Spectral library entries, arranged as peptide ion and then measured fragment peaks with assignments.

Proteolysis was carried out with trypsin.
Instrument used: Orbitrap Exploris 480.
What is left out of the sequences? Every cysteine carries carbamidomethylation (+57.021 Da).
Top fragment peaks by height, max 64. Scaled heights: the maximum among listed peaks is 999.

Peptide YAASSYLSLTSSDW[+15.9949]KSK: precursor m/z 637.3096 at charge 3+
101.071/32, 102.055/67, 110.071/80, 115.086/53 [int(AA-CO)],
120.081/96, 129.102/293 [y1-H2O+], 130.086/28 [y1-NH3+], 136.075/999 [Imm-Y],
143.082/34 [int(AA)], 147.113/58 [y1+], 173.128/48 [int(LS-CO)], 175.087/57,
175.118/68, 183.150/33, 201.124/33 [int(LS)], 207.112/424 [a2+],
223.107/43 [int(SY-CO)], 226.118/47, 226.246/28, 228.098/35,
234.144/53 [y2+], 235.107/263 [b2+], 251.104/31 [int(SY)], 264.649/53,
265.146/29, 273.654/152 [y4-H2O++], 313.164/68, 320.124/49,
331.175/28 [int(W[+15.9949]K)], 362.240/28 [y3+], 391.157/54, 418.207/36 [int(W[+15.9949]KS)],
462.199/30 [b5-H2O+], 487.261/32, 487.595/44, 506.310/38,
529.277/28, 546.303/133 [y4-H2O+], 564.313/81 [y4+], 576.303/91,
576.554/100, 583.805/56, 584.055/61, 690.836/45,
738.330/41, 742.380/29, 745.390/48, 754.402/48,
766.376/60 [y6+], 768.399/33, 772.397/30, 778.076/42,
784.077/78, 843.429/115, 853.404/120 [y7+], 858.459/35,
936.441/32 [y8-H2O+], 954.448/205 [y8+], 985.508/32, 1067.540/71 [y9+],
1136.549/35 [y10-H2O+], 1154.566/205 [y10+], 1267.662/46 [y11+], 1268.641/37
Est. probability: 90%

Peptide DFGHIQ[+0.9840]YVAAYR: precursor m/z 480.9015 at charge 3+
101.071/60, 102.055/81, 110.071/298 [Imm-H], 115.087/142 [int(AA-CO)],
120.081/559 [Imm-F], 129.102/217, 136.076/999 [Imm-Y], 143.082/63 [int(AA)],
143.118/114, 147.112/87, 157.133/81, 158.093/78 [y1-NH3+],
159.113/90, 167.094/73 [int(GH-CO)], 169.133/71, 175.119/438 [y1+],
187.108/74, 191.118/60, 195.089/175 [int(GH)], 197.129/66,
199.107/59, 212.103/67, 226.119/101, 226.254/172,
227.103/78, 235.108/315 [a2+], 246.638/112, 260.636/202,
261.133/78, 271.176/66, 288.204/57, 294.167/149,
321.156/144 [y2-NH3+], 328.168/73, 338.183/161 [y2+], 342.164/223,
377.685/111, 401.287/129, 409.220/348 [y3+], 423.179/75 [b7-NH3++],
429.184/116, 431.689/373 [b7++], 437.218/66 [int(GHIQ[+0.9840])], 457.182/177 [b4+],
500.354/112, 504.243/58, 520.264/271, 570.262/140 [b5+],
579.326/179 [y5+], 587.387/538, 651.277/127, 683.324/145,
686.453/269, 699.310/324 [b6+], 726.369/107, 742.393/108 [y6+],
754.358/274, 757.494/121, 765.321/209, 834.383/63 [a7+],
862.372/320 [b7+], 871.435/93 [y7+], 920.559/108, 984.508/90 [y8+]
Est. probability: 99%

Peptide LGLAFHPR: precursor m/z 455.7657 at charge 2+
102.055/14, 110.071/156 [Imm-H], 112.087/21 [Imm-R-NH3], 115.086/15,
120.081/116 [Imm-F], 129.102/42, 136.075/20, 143.118/261 [a2+],
157.133/71 [int(LA-CO)], 158.092/14 [y1-NH3+], 171.113/312 [b2+], 171.131/16,
175.119/127 [y1+], 185.129/51 [int(LA)], 191.117/36 [int(AF-CO)], 197.128/31,
205.119/94, 212.139/14, 219.113/14 [int(AF)], 226.118/14,
226.247/26, 226.276/13, 233.164/16, 235.119/17 [int(HP)],
239.176/40, 242.149/109 [int(GLA)], 254.160/15 [y2-H2O+], 255.145/91 [y2-NH3+],
257.139/19 [int(FH-CO)], 263.148/17, 272.172/486 [y2+], 278.653/126 [y4++],
284.197/170 [b3+], 285.135/60 [int(FH)], 310.212/14, 314.128/16,
314.171/205 [y5++], 327.239/30 [a4+], 355.233/23 [b4+], 356.172/90 [int(AFH)],
370.713/122 [y6++], 381.705/20, 386.244/14, 389.217/21 [int(GLAF)],
391.219/15 [y3-H2O+], 392.205/32 [y3-NH3+], 399.224/142 [y7++], 409.230/356 [y3+],
438.271/18, 469.254/24 [int(LAFH)], 474.303/15, 498.283/37,
526.278/71, 539.278/16 [y4-NH3+], 556.298/604 [y4+], 566.361/28,
610.309/43 [y5-NH3+], 611.350/15, 627.335/999 [y5+], 639.362/19 [b6+],
723.392/25 [y6-NH3+], 740.420/251 [y6+], 780.413/46 [y7-NH3+], 797.441/792 [y7+]
Est. probability: 99%

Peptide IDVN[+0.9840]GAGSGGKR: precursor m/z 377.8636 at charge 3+
101.071/277 [int(GA-CO)], 105.508/29, 110.071/90, 115.038/31,
120.081/397, 127.049/47 [int(GS-H2O)], 127.086/75, 129.065/157 [int(GA)],
129.102/244, 136.076/405, 143.118/118, 145.062/49 [int(GS)],
147.113/80, 158.093/59 [y1-NH3+], 167.658/29, 169.097/126,
171.077/43, 173.056/157 [int(N[+0.9840]G)], 173.128/52, 175.119/300 [y1+],
183.113/125, 187.108/999 [int(DV-CO)], 187.128/60, 201.123/188 [a2+],
215.102/258 [int(DV)], 226.251/57, 229.118/183 [b2+], 240.135/43,
241.119/32, 244.093/72 [int(N[+0.9840]GA)], 252.647/47 [y5++], 272.124/85 [int(VN[+0.9840]G)],
281.158/128 [y6++], 283.147/37, 290.332/36, 306.162/34,
316.678/102 [y7++], 320.688/36, 345.187/177 [y8++], 359.120/51,
380.192/68, 380.696/198, 393.695/73 [y9-H2O++], 402.698/153 [y9++],
403.206/73, 417.258/174 [y4+], 423.224/45, 452.231/107 [y10++],
501.264/39, 504.291/153 [y5+], 505.285/42, 509.750/41 [y11++],
543.309/74, 561.310/613 [y6+], 575.298/40, 632.347/133 [y7+],
654.341/34, 689.368/444 [y8+], 759.382/56, 786.383/73 [y9-H2O+],
804.396/687 [y9+], 819.385/50
Est. probability: 99%

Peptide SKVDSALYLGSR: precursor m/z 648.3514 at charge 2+
101.071/50, 102.055/65, 110.071/87, 115.086/100,
120.081/56, 127.039/54, 129.102/999, 130.087/55,
136.076/174 [Imm-Y], 147.113/65, 171.113/48, 175.118/74 [y1+],
178.052/50, 181.097/44, 181.133/101, 183.149/67,
198.123/99 [b2-H2O+], 199.107/58 [b2-NH3+], 209.128/53, 212.102/47,
215.138/42, 216.134/271 [b2+], 226.118/284, 235.144/54,
243.133/52, 256.165/53, 267.171/49, 297.191/66 [b3-H2O+],
306.181/46, 315.202/93 [b3+], 319.172/42 [y3+], 325.187/74,
339.205/44, 468.244/57, 490.263/79, 510.285/104,
531.292/53, 559.818/45, 561.308/56, 589.329/121,
595.322/68 [y5+], 605.337/43, 631.328/42, 668.388/62,
682.323/41, 690.836/209, 702.414/74, 708.401/63 [y6+],
709.409/89, 739.819/48, 779.444/45 [y7+], 780.443/78,
803.459/90, 866.473/112 [y8+], 867.475/230, 882.508/53,
900.511/207, 981.496/158 [y9+], 982.501/481, 1015.526/96,
1052.572/178, 1080.567/104 [y10+], 1081.569/532, 1088.588/49
Est. probability: 99%